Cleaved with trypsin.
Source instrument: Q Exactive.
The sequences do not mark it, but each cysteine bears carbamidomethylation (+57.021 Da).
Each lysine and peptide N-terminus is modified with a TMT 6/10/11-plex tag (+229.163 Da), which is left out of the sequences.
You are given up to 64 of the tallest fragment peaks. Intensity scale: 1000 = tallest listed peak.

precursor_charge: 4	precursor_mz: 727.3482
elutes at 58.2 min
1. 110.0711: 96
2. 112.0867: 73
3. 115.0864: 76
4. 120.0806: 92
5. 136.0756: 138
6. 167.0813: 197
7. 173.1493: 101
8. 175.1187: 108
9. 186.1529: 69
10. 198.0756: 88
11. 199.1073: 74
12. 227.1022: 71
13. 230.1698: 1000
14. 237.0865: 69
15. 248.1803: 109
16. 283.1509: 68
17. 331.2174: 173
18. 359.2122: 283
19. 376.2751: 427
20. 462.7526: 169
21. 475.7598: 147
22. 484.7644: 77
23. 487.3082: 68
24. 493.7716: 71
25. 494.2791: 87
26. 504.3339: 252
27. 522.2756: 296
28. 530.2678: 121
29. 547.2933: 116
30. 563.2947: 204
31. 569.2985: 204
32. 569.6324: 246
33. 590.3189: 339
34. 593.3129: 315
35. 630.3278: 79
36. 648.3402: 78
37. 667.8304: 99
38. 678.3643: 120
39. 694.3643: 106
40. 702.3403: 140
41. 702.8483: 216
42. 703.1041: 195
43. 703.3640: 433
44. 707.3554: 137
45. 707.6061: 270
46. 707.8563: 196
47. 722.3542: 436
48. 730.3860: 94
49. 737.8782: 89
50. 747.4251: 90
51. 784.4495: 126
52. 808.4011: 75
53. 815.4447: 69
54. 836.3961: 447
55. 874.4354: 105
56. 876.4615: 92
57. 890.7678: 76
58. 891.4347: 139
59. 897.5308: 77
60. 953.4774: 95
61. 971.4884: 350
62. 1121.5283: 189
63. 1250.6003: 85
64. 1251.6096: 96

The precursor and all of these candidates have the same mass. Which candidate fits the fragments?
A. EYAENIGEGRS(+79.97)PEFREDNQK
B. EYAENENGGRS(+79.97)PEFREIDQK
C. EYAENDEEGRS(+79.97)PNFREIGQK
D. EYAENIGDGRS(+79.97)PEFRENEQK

D, sequence EYAENIGDGRS(+79.97)PEFRENEQK. Matched b and y ions by option: 7 for A, 8 for B, 7 for C and 13 for D.

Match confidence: secure, 99%
Peak identities: 230.1698 whole tag | 836.3961 b5 | 722.3542 b4 | 703.3640 y9^2 | 376.2751 y1 | 590.3189 y7^2 | 593.3129 b3 | 522.2756 b2 | 359.2122 b1 | 504.3339 y2 | 702.8483 precursor-H3PO4^4 | 703.1041 precursor-H3PO4^4 iso1 | 1121.5283 b8 | 331.2174 a1 | 702.3403 b11-H3PO4^2 | 136.0756 Y immonium | 530.2678 int. PEFR | 694.3643 y9-H2O^2 | 667.8304 b10^2 | 730.3860 y4-NH3 | 876.4615 y5 | 120.0806 F immonium | 747.4251 y4 | 737.8782 y10-H3PO4^2 | 494.2791 a2 | 808.4011 a5 | 199.1073 int. PE-CO | 112.0867 R-NH3 immonium | 227.1022 int. PE | 487.3082 y2-NH3